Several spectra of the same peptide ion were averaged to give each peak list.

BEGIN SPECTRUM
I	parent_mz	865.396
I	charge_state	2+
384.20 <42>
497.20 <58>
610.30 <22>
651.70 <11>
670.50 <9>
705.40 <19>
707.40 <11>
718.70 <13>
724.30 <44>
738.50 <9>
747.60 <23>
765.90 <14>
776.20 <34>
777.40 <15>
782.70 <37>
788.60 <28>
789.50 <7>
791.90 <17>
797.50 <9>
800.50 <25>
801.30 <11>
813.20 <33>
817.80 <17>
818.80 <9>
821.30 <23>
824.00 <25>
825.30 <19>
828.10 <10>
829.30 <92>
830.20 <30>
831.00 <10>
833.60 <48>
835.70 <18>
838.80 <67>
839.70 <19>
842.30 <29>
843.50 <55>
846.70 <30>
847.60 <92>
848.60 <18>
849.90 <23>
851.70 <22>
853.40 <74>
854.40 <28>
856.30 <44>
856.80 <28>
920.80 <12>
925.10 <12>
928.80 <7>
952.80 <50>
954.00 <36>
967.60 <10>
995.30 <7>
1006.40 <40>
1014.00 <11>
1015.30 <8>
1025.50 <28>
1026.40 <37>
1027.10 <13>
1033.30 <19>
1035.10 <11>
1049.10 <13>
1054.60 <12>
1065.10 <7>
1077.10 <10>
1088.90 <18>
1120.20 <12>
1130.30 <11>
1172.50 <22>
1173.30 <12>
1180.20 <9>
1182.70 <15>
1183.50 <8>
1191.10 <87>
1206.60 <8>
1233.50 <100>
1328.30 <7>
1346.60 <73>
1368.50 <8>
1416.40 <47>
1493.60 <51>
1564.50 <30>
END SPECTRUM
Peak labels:
ion	m/z
y3 +M(+15.99)AM(+15.99)	384.20
y4 +I	497.20
y5 +I	610.30
y6 +N	724.30
y7 +E	853.40
y9 +AT	1025.50
y10 +M(+15.99)	1172.50
y12 +PF	1416.40
b6	705.40
b7 +A	776.20
b9 +TE	1006.40
b11 +NI	1233.50
b12 +I	1346.60
b13 +M(+15.99)	1493.60
b14 +A	1564.50
precursor-H2O 2+	856.30
y7 M+1	854.40
y10 M+1	1173.30
What it could be:
1. AELPFM(+15.99)ATENIIM(+15.99)AM(+15.99) (prob. 99%)
Organism: Schizosaccharomyces pombe; Residues whose order the peaks leave open: A1-L3, P4-F5

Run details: Derived from Schizosaccharomyces pombe. The method of fragmentation was CID. Fragments were measured at unit resolution, so match them within 0.5 m/z.